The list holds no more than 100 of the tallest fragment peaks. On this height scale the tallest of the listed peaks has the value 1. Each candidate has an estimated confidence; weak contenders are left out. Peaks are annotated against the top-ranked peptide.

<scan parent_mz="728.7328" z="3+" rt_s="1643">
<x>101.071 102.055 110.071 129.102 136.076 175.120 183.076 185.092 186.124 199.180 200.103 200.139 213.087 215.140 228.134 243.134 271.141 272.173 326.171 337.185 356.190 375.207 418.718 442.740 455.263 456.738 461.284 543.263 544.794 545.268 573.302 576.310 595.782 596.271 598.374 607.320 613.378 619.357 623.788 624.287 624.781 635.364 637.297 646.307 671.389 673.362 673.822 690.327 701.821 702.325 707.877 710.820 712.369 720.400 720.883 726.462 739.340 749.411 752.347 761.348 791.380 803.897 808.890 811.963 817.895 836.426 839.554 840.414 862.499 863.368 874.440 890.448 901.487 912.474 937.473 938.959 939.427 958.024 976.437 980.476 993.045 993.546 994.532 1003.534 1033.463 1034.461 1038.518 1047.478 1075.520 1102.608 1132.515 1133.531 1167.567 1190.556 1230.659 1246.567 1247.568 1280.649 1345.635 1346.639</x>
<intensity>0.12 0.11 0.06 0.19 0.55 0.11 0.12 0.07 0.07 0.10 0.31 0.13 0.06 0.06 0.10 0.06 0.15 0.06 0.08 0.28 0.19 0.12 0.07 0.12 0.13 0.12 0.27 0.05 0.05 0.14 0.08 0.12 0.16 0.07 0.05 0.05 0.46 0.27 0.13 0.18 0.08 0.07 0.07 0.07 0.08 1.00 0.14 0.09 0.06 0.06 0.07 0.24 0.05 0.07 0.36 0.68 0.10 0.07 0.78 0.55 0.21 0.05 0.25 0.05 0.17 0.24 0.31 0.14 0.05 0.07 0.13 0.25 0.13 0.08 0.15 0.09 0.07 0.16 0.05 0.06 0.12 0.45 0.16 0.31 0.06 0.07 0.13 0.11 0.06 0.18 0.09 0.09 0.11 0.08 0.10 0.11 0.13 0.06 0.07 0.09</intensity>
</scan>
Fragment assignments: 726.462 (y7), 613.378 (y6), 200.103 (b2), 839.554 (y8), 129.102 (y1-H2O), 624.287 (b12 2+ iso1), 271.141 (b3), 1247.568 (b12 iso1), 623.788 (b12 2+), 993.045 (y19 2+), 183.076 (b2-NH3), 101.071 (imm(Q)), 1246.567 (b12), 1346.639 (b13 iso1), 1034.461 (b10 iso1), 1345.635 (b13), 186.124 (y2-H2O), 1033.463 (b10), 976.437 (b9)
Call: AQALCMRDSGVNVIIGVRPGK (fairly confident)
Mods: none
Formula: C92H162N30O27S2
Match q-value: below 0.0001
Taxon: Akkermansia muciniphila
Precursor neutral mass: 2183.177 Da

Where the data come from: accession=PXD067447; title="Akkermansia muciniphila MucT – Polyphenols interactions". The sample under study is from Akkermansia muciniphila ATCC BAA-835. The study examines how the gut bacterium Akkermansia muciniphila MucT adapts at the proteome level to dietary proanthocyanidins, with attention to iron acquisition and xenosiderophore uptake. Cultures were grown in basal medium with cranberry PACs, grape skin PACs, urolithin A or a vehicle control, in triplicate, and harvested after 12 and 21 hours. Conditions of this sample: strain: MucT (ATCC BAA-835); material: cells; medium: basal medium; treatment: vehicle control; time: 21 h. Proteolytic enzyme: trypsin. The peptide ions were fragmented by HCD; the mass spectrometer was Orbitrap Exploris 480.